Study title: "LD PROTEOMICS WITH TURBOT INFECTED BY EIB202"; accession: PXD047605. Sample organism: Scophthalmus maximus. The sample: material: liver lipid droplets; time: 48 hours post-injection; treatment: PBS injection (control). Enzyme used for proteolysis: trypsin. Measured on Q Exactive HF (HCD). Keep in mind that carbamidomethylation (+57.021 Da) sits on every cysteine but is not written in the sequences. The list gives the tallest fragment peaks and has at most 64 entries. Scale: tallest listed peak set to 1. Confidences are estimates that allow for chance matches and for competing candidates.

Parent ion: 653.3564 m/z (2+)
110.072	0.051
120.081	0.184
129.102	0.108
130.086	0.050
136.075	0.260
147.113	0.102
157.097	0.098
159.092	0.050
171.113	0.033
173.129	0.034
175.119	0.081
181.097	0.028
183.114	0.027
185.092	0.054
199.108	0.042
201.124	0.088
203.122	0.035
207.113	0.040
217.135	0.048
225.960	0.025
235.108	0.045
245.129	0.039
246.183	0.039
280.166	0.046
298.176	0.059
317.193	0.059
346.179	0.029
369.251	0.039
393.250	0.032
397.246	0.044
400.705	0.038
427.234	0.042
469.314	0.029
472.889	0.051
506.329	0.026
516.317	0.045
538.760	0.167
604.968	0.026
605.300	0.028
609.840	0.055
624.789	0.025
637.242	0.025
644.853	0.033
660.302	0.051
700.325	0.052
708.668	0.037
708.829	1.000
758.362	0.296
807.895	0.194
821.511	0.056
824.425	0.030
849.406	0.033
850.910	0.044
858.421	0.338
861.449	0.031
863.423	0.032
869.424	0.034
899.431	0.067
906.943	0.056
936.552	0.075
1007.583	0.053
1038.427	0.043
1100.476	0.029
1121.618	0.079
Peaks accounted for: y1 = 147.113 | y2 = 246.183 | y3 = 393.250 | y4 = 506.329 | y7 = 821.511 | y8 = 936.552 | y9 = 1007.583 | y10 = 1121.618 | y11++ = 609.840 | b2 = 185.092 | y1-H2O = 129.102 | y1-NH3 = 130.086 | a2 = 157.097 | precursor-NH3++ = 644.853 | imm(F) = 120.081
Sequences that fit:
- SPNADTTILFVK: confident
PTMs: none
Precursor neutral mass: 1304.698 Da
Order taken from the database: T6-I8